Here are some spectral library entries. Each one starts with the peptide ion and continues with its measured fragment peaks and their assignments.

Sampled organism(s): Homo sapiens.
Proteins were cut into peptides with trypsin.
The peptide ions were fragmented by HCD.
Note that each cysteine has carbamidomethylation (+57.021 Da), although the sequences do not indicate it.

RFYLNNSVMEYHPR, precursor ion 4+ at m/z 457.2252
467.240 ... 1.00 = b3
272.172 ... 0.56 = y2
572.294 ... 0.54 = y4
701.336 ... 0.50 = y5
832.375 ... 0.47 = y6
416.692 ... 0.46 = y6++
580.324 ... 0.40 = b4
694.368 ... 0.33 = b5
439.245 ... 0.30 = a3
409.231 ... 0.26 = y3
304.176 ... 0.21 = b2
552.330 ... 0.17 = a4
136.076 ... 0.17 = immonium Y
159.113 ... 0.16 = SV-CO internal
466.227 ... 0.15 = y7++
261.090 ... 0.13 = ME internal
175.119 ... 0.12 = y1
286.650 ... 0.12 = y4++
808.419 ... 0.12
203.121 ... 0.11 = VM-CO internal
110.072 ... 0.10 = immonium H
276.182 ... 0.10 = a2
342.165 ... 0.09 = y5-H2O++
155.118 ... 0.09
791.382 ... 0.08 = b6-NH3
233.096 ... 0.08 = ME-CO internal
255.145 ... 0.08 = y2-NH3
430.705 ... 0.07
353.144 ... 0.07
129.103 ... 0.07
597.353 ... 0.06
220.126 ... 0.06
335.134 ... 0.06
205.120 ... 0.05 = y3++
187.108 ... 0.04 = SV internal
842.359 ... 0.03
259.155 ... 0.03
509.742 ... 0.03 = y8++
396.196 ... 0.03 = b6-NH3++
351.171 ... 0.03 = y5++
448.722 ... 0.03
500.738 ... 0.03 = y8-H2O++
606.764 ... 0.03
381.141 ... 0.03
231.115 ... 0.03 = VM internal
157.109 ... 0.03 = y1-H2O
932.451 ... 0.03
683.325 ... 0.03 = y5-H2O
696.378 ... 0.03
809.397 ... 0.03
448.226 ... 0.03 = b7++
229.093 ... 0.03 = NN internal
850.424 ... 0.03
184.071 ... 0.03
281.089 ... 0.03
231.019 ... 0.03
212.067 ... 0.03
450.215 ... 0.03 = b3-NH3
414.269 ... 0.03
860.401 ... 0.03
566.765 ... 0.02 = y9++
615.775 ... 0.02
399.178 ... 0.02
706.382 ... 0.02
Assignment confidence: firm